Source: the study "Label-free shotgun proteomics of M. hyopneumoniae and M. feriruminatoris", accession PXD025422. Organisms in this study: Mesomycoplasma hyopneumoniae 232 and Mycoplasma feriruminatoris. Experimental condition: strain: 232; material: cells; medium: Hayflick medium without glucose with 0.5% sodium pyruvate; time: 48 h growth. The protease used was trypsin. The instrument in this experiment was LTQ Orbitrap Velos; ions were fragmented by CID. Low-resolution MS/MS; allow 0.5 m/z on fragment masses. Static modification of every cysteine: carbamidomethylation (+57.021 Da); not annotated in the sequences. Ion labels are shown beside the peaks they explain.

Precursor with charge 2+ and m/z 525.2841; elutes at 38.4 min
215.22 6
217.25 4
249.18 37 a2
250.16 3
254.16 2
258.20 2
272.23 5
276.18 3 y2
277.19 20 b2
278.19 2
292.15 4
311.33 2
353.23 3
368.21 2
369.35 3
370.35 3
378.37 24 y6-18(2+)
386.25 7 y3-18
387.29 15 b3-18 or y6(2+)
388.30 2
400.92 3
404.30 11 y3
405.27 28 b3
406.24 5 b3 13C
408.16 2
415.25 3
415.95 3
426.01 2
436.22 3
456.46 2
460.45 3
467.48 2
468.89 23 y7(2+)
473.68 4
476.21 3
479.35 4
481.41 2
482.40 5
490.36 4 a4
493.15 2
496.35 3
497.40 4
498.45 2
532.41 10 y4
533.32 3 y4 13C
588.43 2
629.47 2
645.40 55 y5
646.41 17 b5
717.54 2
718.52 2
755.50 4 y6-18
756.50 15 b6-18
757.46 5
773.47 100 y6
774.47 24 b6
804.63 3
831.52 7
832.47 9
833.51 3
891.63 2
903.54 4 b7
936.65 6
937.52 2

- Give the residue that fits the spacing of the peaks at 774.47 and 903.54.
  The residue matching the gap of 129.07 is glutamate (E), residue mass 129.04.

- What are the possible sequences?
  LYQIQQEK
Certainty: 99%
Lower-ranked matches: none found

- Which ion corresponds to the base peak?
  The identity of the m/z 773.47 peak is y6: the last 6 residues (QIQQEK), charge 1+.

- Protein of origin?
  ABC transporter ATP binding protein (mhp171, Q601N1, Mesomycoplasma hyopneumoniae), residues 92 to 99.